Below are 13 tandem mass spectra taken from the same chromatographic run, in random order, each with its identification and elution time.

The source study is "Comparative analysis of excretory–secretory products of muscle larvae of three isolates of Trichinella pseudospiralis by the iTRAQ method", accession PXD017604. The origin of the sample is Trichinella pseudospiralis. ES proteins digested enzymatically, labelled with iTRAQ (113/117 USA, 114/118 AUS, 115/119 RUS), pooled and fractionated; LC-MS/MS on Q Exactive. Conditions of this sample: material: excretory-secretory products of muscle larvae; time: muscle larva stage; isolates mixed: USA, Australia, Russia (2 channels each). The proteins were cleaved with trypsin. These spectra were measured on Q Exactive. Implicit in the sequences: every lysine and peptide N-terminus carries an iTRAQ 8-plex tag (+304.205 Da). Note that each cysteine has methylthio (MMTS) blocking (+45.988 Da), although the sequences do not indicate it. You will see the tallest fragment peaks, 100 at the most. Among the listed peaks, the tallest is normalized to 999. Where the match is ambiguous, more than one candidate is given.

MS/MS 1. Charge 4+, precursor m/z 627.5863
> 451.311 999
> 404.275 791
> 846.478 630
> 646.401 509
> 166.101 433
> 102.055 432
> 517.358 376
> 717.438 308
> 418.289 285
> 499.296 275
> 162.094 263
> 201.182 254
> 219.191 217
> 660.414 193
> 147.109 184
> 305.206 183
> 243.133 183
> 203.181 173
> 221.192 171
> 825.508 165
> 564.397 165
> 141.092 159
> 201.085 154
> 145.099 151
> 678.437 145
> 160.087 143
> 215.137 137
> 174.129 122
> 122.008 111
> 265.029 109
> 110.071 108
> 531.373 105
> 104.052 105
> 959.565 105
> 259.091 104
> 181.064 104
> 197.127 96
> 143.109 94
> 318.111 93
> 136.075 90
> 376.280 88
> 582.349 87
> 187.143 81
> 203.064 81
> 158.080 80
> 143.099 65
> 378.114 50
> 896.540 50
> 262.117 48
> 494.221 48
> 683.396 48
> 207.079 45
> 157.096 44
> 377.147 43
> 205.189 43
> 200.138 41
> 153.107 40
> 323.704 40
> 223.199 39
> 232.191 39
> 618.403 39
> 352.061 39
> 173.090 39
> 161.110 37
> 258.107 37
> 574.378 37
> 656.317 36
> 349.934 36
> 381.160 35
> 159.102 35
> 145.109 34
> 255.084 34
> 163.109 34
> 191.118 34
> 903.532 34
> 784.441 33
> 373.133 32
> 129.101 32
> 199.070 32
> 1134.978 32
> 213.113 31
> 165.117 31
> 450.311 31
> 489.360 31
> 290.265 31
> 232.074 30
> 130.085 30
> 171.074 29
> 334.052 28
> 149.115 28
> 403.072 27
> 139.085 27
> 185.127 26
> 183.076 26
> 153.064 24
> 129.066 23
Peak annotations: 451.311 is y1 +K, 564.397 is y2 +I, 678.437 is y3 +N, 825.508 is y4 +F, 896.540 is y5 +A, 404.275 is b1 +V, 517.358 is b2 +L, 646.401 is b3 +E, 717.438 is b4 +A, 846.478 is b5 +E, 959.565 is b6 +L, 376.280 is a1, 489.360 is a2, 618.403 is a3, 334.052 is internal-CDS-H2O, 352.061 is internal-CDS, 378.114 is internal-LCD, 102.055 is E immonium
Interpretation: VLEAELCDSSTLAFNIK [99%]
Retention time: 54.9 min

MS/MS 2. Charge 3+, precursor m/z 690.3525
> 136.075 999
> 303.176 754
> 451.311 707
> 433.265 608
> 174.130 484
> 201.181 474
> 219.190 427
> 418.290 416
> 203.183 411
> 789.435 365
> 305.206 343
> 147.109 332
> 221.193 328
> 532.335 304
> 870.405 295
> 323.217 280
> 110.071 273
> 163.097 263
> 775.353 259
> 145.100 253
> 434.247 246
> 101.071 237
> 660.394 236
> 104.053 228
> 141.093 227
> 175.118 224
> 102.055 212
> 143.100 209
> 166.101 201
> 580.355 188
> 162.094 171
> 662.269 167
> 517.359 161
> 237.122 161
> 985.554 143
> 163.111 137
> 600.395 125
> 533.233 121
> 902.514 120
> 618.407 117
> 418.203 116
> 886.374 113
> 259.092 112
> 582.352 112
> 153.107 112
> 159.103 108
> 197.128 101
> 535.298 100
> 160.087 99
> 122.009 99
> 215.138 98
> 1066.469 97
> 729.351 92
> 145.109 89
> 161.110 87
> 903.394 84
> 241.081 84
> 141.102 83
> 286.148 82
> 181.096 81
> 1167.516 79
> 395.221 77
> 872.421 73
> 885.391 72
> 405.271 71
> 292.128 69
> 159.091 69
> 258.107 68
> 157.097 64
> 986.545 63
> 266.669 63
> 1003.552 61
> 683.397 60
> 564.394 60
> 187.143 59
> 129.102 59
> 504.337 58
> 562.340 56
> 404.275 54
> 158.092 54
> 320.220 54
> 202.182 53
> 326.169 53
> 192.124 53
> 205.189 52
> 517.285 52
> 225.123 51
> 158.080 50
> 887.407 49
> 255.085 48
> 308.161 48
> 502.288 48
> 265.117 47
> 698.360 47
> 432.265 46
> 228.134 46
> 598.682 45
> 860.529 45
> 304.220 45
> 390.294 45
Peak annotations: 175.118 is y1 +R, 303.176 is y2 +Q, 418.203 is y3 +D, 533.233 is y4 +D, 662.269 is y5 +E, 775.353 is y6 +L, 903.394 is y7 +Q, 1066.469 is y8 +Y, 1167.516 is y9 +T, 433.265 is b1 +Q, 532.335 is b2 +V, 660.394 is b3 +Q, 789.435 is b4 +E, 902.514 is b5 +L, 1003.552 is b6 +T, 158.092 is y1-NH3, 286.148 is y2-NH3, 258.107 is y4-H2O 2+, 885.391 is y7-H2O, 886.374 is y7-NH3, 985.554 is b6-H2O, 986.545 is b6-NH3, 405.271 is a1, 504.337 is a2, 101.071 is Q immonium, 102.055 is E immonium, 136.075 is Y immonium
Interpretation: QVQELTYQLEDDQR [99%]
Retention time: 42.1 min

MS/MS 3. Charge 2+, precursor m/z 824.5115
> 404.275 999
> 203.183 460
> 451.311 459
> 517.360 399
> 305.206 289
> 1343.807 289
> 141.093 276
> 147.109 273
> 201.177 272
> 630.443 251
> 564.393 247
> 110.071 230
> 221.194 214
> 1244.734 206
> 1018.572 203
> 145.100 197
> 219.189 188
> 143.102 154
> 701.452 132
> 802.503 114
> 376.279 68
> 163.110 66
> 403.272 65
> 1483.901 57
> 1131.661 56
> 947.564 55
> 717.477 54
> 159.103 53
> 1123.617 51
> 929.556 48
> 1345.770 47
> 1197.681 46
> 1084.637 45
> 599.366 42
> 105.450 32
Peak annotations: 451.311 is y1 +K, 564.393 is y2 +L, 701.452 is y3 +H, 802.503 is y4 +T, 1018.572 is y6 +SE, 1131.661 is y7 +I, 1244.734 is y8 +L, 404.275 is b1 +V, 517.360 is b2 +L, 630.443 is b3 +I, 717.477 is b4 +S, 947.564 is b6 +ET, 1084.637 is b7 +H, 1197.681 is b8 +L, 599.366 is b8 2+, 929.556 is b6-H2O, 376.279 is a1, 110.071 is H immonium
Interpretation: VLISETHLK [99%]
Retention time: 34.6 min

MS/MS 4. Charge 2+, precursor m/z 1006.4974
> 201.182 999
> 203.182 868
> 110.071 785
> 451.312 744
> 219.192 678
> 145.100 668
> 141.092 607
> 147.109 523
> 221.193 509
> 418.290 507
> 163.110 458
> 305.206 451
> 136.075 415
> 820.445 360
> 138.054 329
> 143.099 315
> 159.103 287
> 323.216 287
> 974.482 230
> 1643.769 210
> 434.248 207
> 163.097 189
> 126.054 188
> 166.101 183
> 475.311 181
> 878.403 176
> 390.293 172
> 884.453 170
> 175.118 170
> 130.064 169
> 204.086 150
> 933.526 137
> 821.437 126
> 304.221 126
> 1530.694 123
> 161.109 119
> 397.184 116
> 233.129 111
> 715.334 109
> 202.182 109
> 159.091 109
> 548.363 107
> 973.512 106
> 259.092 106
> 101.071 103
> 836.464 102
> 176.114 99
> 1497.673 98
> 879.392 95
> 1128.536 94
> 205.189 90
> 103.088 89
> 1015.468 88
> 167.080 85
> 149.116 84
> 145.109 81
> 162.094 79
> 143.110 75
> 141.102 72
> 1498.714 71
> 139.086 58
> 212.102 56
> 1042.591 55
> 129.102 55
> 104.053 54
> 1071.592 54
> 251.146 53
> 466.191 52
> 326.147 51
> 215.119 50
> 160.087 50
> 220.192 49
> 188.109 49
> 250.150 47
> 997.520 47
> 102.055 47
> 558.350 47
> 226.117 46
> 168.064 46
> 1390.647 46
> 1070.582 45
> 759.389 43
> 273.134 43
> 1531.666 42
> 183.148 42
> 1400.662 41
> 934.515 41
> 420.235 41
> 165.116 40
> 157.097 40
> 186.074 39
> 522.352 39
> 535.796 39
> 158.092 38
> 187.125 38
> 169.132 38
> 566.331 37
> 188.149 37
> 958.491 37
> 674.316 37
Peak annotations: 451.312 is y1 +K, 566.331 is y2 +D, 715.334 is y3 +C, 878.403 is y4 +Y, 1015.468 is y5 +H, 1128.536 is y6 +L, 1390.647 is y8 +FD, 418.290 is b1 +L, 475.311 is b2 +G, 884.453 is b5 +M[Oxidation]FD, 997.520 is b6 +L, 1530.694 is y10-CH4SO, 558.350 is b3-CH4SO, 820.445 is b5-CH4SO, 933.526 is b6-CH4SO, 1070.582 is b7-CH4SO, 1497.673 is b10-CH4SO, 390.293 is a1, 104.053 is M immonium, 110.071 is H immonium, 136.075 is Y immonium, 1071.592 is b7-CH4SO iso1
Interpretation: LGM[Oxidation]FDLHYCDK [99%]
Retention time: 45.9 min

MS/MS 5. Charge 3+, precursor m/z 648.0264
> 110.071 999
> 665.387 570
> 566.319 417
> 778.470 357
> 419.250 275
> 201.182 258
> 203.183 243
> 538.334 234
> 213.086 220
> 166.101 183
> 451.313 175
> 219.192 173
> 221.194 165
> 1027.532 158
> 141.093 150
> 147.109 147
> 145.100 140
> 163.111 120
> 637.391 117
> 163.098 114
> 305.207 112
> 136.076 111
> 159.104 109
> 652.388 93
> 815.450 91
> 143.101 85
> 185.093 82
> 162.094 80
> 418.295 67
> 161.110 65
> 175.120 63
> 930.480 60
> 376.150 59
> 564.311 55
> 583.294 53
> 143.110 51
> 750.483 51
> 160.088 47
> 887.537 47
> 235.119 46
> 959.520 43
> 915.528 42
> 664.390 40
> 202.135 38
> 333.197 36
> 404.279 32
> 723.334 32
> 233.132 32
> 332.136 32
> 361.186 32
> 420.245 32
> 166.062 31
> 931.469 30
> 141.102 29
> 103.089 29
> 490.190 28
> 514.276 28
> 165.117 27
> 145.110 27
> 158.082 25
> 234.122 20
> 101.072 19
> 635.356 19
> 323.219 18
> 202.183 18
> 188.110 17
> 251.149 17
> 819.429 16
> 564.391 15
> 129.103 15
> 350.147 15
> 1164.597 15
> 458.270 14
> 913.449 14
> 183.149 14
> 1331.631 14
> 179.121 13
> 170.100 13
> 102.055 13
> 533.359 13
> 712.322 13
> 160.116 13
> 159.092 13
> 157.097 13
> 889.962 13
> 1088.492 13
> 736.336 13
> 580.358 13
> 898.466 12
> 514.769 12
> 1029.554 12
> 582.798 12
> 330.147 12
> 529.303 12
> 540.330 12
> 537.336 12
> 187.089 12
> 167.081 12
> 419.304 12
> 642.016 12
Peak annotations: 451.313 is y1 +K, 652.388 is y3 +NS, 815.450 is y4 +Y, 930.480 is y5 +D, 1027.532 is y6 +P, 514.276 is y6 2+, 1164.597 is y7 +H, 582.798 is y7 2+, 419.250 is b1 +N, 566.319 is b2 +F, 665.387 is b3 +V, 778.470 is b4 +I, 915.528 is b5 +H, 458.270 is b5 2+, 564.311 is b7 2+ +PD, 635.356 is y3-NH3, 913.449 is y5-NH3, 538.334 is a2, 637.391 is a3, 887.537 is a5, 642.016 is p-H2O 3+, 213.086 is internal-PD, 235.119 is internal-HP, 251.149 is internal-IH, 376.150 is internal-PDY, 490.190 is internal-PDYN, 110.071 is H immonium, 136.076 is Y immonium
Interpretation: NFVIHPDYNSK [99%]
Retention time: 31.1 min

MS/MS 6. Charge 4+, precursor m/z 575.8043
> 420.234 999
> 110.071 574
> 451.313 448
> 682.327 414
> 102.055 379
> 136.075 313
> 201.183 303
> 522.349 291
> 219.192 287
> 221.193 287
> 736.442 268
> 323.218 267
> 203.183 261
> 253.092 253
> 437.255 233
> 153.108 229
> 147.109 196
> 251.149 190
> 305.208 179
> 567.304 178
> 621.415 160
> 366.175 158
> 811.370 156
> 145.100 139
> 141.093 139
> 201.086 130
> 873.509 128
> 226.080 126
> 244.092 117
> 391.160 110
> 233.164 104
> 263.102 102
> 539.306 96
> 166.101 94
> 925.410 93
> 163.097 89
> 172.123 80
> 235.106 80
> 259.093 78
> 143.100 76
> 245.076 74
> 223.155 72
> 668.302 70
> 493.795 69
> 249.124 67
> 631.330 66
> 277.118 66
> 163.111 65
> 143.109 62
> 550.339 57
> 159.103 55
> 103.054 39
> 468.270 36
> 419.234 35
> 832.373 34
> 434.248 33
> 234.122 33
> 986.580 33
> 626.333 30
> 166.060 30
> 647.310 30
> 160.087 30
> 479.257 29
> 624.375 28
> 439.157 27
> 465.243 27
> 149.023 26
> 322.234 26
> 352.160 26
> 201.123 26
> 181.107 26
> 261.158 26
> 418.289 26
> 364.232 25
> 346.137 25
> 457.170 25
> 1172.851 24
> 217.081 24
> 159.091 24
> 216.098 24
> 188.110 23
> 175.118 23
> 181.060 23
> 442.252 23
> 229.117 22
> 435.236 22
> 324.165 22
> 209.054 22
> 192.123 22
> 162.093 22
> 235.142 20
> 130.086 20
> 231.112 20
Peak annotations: 451.313 is y1 +K, 522.349 is y2 +A, 621.415 is y3 +V, 736.442 is y4 +D, 437.255 is y5 2+ +H, 986.580 is y6 +L, 493.795 is y6 2+, 550.339 is y7 2+ +I, 420.234 is b1 +D, 567.304 is b2 +F, 682.327 is b3 +D, 811.370 is b4 +E, 925.410 is b5 +N, 539.306 is a2, 352.160 is internal-HDV, 364.232 is internal-ILH, 366.175 is internal-LHD, 391.160 is internal-NEF, 465.243 is internal-LHDV, 479.257 is internal-ILHD, 102.055 is E immonium, 110.071 is H immonium, 305.208 is cleaved tag
Interpretation: DFDENEFILHDVAK [99%]
Retention time: 43.3 min

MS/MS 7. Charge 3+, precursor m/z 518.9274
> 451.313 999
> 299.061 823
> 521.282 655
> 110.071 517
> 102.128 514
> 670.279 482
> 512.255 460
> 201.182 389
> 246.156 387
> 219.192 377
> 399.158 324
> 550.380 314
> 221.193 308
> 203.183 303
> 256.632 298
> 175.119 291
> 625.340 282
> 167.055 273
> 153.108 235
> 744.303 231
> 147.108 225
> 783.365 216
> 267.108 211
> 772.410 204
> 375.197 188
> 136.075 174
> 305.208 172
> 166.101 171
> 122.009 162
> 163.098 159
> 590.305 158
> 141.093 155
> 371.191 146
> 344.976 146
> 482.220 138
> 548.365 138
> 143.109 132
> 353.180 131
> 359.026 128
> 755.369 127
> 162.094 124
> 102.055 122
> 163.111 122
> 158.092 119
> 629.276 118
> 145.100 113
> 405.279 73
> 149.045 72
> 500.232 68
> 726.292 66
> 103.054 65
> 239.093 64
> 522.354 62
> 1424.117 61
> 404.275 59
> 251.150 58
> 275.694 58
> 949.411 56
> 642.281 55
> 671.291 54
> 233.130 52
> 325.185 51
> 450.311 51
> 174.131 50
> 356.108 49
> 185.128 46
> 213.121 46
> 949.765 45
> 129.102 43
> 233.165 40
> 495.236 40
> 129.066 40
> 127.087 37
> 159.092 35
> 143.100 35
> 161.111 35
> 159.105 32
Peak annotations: 175.119 is y1 +R, 246.156 is y2 +A, 375.197 is y3 +E, 512.255 is y4 +H, 256.632 is y4 2+, 625.340 is y5 +I, 772.410 is y6 +F, 521.282 is b2 +TD, 670.279 is b3 +C, 783.365 is b4 +L, 158.092 is y1-NH3, 495.236 is y4-NH3, 755.369 is y6-NH3, 642.281 is a3, 102.055 is E immonium, 110.071 is H immonium
Interpretation: TDCLFIHEAR [99%]
Retention time: 41.4 min

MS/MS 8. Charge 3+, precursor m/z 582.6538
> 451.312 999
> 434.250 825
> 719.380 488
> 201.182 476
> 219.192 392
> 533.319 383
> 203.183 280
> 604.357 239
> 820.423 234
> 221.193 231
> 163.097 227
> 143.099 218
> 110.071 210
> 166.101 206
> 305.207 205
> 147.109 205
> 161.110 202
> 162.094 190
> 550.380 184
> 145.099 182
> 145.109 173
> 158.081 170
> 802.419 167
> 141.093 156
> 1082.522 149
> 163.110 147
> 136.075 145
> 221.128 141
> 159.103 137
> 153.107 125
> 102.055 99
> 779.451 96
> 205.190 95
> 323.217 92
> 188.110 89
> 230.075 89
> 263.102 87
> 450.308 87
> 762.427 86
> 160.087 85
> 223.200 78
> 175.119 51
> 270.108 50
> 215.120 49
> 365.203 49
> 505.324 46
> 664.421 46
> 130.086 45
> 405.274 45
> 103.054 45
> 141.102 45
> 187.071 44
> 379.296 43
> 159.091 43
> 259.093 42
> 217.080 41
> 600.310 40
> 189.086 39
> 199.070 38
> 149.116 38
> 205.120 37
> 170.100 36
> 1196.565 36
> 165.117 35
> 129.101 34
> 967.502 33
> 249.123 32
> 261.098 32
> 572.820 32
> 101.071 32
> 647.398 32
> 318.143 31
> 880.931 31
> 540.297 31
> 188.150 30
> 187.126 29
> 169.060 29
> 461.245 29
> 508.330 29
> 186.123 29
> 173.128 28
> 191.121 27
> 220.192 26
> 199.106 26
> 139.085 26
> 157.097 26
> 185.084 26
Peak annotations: 451.312 is y1 +K, 550.380 is y2 +V, 664.421 is y3 +N, 779.451 is y4 +D, 434.250 is b1 +E, 533.319 is b2 +V, 604.357 is b3 +A, 719.380 is b4 +D, 820.423 is b5 +T, 967.502 is b6 +F, 1082.522 is b7 +D, 1196.565 is b8 +N, 647.398 is y3-NH3, 762.427 is y4-NH3, 802.419 is b5-H2O, 505.324 is a2, 102.055 is E immonium, 305.207 is cleaved tag
Interpretation: EVADTFDNVK [99%]
Retention time: 34.7 min

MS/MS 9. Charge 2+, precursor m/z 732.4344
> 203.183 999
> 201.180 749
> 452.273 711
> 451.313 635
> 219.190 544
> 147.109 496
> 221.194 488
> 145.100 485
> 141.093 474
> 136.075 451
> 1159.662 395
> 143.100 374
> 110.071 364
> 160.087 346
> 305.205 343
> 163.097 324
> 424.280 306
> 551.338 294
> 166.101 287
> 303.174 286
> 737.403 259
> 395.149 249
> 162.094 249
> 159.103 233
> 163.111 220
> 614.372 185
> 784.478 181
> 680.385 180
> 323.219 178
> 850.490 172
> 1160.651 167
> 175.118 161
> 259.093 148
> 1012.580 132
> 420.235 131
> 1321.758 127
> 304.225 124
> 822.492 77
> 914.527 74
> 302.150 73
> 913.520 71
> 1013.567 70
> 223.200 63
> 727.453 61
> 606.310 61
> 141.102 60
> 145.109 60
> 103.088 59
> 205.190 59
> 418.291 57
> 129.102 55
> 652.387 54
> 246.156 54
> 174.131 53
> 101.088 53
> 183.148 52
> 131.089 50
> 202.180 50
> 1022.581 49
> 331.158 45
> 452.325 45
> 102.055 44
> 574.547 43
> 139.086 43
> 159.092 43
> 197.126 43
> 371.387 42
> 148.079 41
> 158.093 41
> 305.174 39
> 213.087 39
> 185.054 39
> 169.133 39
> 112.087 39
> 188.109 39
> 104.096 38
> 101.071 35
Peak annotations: 451.313 is y1 +K, 614.372 is y2 +Y, 727.453 is y3 +L, 784.478 is y4 +G, 913.520 is y5 +E, 1012.580 is y6 +V, 452.273 is b1 +F, 551.338 is b2 +V, 680.385 is b3 +E, 737.403 is b4 +G, 850.490 is b5 +L, 1013.567 is b6 +Y, 424.280 is a1, 652.387 is a3, 822.492 is a5, 102.055 is E immonium, 136.075 is Y immonium, 914.527 is y5 iso1
Interpretation: FVEGLYK [99%]
Retention time: 40.8 min

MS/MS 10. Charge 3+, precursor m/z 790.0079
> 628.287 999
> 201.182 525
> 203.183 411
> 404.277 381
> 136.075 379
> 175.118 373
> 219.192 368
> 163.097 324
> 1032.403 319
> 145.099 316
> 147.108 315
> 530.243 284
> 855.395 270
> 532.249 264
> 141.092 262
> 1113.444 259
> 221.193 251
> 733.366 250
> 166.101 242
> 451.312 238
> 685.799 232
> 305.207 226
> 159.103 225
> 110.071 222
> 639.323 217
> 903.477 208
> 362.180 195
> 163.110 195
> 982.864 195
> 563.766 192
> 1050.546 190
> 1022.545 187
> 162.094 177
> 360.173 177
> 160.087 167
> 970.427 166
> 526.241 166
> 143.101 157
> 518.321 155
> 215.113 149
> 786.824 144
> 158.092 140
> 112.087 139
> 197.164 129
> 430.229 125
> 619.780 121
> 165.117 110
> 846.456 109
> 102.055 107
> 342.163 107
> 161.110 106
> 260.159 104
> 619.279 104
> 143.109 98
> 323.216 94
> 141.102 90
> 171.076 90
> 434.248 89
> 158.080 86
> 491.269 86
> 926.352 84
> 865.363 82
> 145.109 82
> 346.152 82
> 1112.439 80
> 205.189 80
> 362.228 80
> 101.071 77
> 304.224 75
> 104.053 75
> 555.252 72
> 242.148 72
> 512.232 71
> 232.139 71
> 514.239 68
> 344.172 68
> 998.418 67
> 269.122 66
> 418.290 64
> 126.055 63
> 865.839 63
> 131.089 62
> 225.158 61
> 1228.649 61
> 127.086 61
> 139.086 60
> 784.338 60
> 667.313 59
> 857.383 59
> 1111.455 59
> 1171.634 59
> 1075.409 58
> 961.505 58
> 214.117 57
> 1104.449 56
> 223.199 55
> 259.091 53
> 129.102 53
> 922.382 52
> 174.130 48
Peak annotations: 175.118 is y1 +R, 232.139 is y2 +G, 526.241 is y4 +YM, 639.323 is y5 +L, 855.395 is y7 +SE, 970.427 is y8 +D, 563.766 is y9 2+ +R, 628.287 is y10 2+ +E, 685.799 is y11 2+ +D, 786.824 is y13 2+ +SD, 982.864 is y16 2+ +NCE, 404.277 is b1 +V, 518.321 is b2 +N, 667.313 is b3 +C, 998.418 is b6 +ESD, 1113.444 is b7 +D, 158.092 is y1-NH3, 215.113 is y2-NH3, 346.152 is y3-NH3, 555.252 is y9-NH3 2+, 619.279 is y10-H2O 2+, 619.780 is y10-NH3 2+, 784.338 is p-NH3 3+, 102.055 is E immonium, 104.053 is M immonium, 112.087 is R-NH3 immonium, 136.075 is Y immonium
Interpretation: VNCESDDERDSELYMGR [99%]
Retention time: 34.3 min

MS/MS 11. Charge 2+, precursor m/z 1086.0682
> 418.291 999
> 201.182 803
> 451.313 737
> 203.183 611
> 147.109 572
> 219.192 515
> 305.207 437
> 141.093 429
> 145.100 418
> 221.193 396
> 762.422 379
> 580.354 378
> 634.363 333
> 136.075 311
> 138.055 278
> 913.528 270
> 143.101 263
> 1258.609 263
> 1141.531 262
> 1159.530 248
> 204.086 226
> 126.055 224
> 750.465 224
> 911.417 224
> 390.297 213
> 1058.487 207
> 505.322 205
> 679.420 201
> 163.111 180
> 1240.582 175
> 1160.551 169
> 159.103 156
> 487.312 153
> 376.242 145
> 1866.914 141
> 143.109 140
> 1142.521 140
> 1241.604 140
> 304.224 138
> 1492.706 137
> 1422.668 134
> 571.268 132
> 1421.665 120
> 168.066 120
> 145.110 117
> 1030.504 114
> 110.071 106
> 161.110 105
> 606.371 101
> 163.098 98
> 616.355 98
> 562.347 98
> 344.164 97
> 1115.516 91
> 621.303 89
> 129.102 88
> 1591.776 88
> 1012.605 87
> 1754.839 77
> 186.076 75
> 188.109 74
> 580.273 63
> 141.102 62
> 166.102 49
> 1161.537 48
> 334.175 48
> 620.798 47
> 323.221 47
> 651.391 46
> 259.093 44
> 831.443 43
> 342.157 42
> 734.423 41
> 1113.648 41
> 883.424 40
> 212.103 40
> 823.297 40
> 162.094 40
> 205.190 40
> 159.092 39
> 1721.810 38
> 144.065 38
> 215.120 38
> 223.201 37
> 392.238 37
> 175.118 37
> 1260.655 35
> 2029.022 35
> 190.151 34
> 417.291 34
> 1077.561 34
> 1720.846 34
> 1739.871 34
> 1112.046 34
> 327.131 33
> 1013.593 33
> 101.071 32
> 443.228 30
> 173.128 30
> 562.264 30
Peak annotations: 451.313 is y1 +K, 580.354 is y2 +E, 679.420 is y3 +V, 750.465 is y4 +A, 913.528 is y5 +Y, 1012.605 is y6 +V, 1113.648 is y7 +T, 418.291 is b1 +L, 505.322 is b2 +S, 634.363 is b3 +E, 762.422 is b4 +Q, 911.417 is b5 +C, 1058.487 is b6 +F, 1159.530 is b7 +T, 1258.609 is b8 +V, 1421.665 is b9 +Y, 1492.706 is b10 +A, 1591.776 is b11 +V, 1720.846 is b12 +E, 562.347 is y2-H2O, 487.312 is b2-H2O, 616.355 is b3-H2O, 1141.531 is b7-H2O, 1142.521 is b7-NH3, 1240.582 is b8-H2O, 1241.604 is b8-NH3, 390.297 is a1, 606.371 is a3, 883.424 is a5, 1077.561 is p-NH3 2+, 334.175 is internal-VYA, 101.071 is Q immonium, 136.075 is Y immonium, 1422.668 is b9 iso1
Interpretation: LSEQCFTVYAVEK [99%]
Retention time: 50.7 min

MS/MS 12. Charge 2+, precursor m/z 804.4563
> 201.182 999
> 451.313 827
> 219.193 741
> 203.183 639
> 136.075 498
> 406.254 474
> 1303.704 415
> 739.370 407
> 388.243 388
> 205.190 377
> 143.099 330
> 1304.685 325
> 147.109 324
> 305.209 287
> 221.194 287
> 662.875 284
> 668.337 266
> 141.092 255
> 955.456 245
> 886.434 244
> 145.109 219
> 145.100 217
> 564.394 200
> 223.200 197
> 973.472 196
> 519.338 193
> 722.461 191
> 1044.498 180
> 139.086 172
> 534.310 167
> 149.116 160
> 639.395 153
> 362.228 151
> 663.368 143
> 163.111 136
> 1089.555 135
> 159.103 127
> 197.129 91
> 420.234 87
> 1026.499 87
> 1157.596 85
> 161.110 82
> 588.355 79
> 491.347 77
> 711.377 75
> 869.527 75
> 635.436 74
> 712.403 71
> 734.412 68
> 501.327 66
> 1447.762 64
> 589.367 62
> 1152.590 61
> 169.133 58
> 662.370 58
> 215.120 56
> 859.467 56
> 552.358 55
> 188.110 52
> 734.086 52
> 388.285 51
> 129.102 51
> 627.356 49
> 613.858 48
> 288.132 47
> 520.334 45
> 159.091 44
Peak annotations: 451.313 is y1 +K, 564.394 is y2 +L, 635.436 is y3 +A, 722.461 is y4 +S, 869.527 is y5 +F, 1089.555 is y7 +CA, 406.254 is b1 +T, 519.338 is b2 +L, 668.337 is b3 +C, 739.370 is b4 +A, 886.434 is b5 +F, 973.472 is b6 +S, 1044.498 is b7 +A, 1157.596 is b8 +L, 501.327 is b2-H2O, 955.456 is b6-H2O, 1026.499 is b7-H2O, 491.347 is a2, 711.377 is a4, 305.209 is cleaved tag
Interpretation: TLCAFSALK [99%]
Retention time: 49.1 min

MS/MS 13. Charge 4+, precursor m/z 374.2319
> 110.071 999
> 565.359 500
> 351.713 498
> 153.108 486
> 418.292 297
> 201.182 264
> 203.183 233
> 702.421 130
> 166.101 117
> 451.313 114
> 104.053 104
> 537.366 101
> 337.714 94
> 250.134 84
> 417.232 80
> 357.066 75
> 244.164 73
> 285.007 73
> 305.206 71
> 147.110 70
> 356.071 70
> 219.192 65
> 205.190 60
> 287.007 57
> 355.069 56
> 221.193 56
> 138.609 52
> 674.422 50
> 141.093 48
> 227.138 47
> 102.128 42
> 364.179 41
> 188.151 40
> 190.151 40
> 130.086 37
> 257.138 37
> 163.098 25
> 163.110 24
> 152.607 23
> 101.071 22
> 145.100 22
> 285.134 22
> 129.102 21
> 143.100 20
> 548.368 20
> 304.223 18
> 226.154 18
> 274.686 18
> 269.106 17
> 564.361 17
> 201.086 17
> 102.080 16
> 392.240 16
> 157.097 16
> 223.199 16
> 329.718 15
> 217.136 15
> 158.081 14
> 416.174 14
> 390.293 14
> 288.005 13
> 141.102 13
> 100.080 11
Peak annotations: 451.313 is y1 +K, 548.368 is y2 +P, 274.686 is y2 2+, 418.292 is b1 +L, 565.359 is b2 +F, 702.421 is b3 +H, 351.713 is b3 2+, 417.232 is b4 2+ +M, 390.293 is a1, 537.366 is a2, 674.422 is a3, 257.138 is internal-FH-CO, 269.106 is internal-HM, 285.134 is internal-FH, 416.174 is internal-FHM, 104.053 is M immonium, 110.071 is H immonium
Interpretation: LFHMLPK [95%]
Retention time: 42.5 min